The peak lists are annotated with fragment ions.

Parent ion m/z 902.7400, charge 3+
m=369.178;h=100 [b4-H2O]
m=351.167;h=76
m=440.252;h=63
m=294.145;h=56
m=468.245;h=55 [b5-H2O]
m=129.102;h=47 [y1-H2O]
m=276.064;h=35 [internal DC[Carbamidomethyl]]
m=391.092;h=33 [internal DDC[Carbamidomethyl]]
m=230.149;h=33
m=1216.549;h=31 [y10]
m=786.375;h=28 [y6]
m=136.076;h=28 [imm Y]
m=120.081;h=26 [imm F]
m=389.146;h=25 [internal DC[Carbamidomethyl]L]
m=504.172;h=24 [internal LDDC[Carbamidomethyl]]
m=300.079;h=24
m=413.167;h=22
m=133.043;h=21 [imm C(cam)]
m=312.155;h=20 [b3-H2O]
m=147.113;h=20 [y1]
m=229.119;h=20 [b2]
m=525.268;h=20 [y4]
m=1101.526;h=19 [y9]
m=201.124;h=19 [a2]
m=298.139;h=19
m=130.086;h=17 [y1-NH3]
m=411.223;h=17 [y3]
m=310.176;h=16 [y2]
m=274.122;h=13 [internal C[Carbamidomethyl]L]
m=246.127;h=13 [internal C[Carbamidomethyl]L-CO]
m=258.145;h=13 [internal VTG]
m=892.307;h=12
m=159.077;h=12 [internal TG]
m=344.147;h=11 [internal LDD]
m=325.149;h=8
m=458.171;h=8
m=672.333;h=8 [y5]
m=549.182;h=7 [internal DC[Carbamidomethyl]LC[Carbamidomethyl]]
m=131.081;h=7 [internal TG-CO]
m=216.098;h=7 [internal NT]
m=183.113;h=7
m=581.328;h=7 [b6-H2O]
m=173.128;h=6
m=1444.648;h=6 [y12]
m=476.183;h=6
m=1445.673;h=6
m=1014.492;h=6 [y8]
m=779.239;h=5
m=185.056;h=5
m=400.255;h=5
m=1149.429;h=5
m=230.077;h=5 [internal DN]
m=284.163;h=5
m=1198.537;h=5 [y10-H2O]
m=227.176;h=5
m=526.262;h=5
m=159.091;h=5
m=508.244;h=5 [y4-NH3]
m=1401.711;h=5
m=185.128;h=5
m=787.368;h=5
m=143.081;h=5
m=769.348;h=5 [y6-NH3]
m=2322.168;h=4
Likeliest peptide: Q[Deamidated]VTGVLDDC[Carbamidomethyl]LC[Carbamidomethyl]DIDSIDNFNTYK - 0.98
Modified residues: deamidation on Q1, carbamidomethylation on C9 and carbamidomethylation on C11 | Chemical formula: C114H176N28O44S2 | Monoisotopic mass: 2705.1837 Da | Protein match: ERO1-like protein beta (ERO1B, Q86YB8) | Stretches of unproven order: Q1-V2, T3-C11, D12-I13, I16-D17

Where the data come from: Biological source: Homo sapiens. Sample details: material: ejaculated spermatozoa. Frag. method: HCD.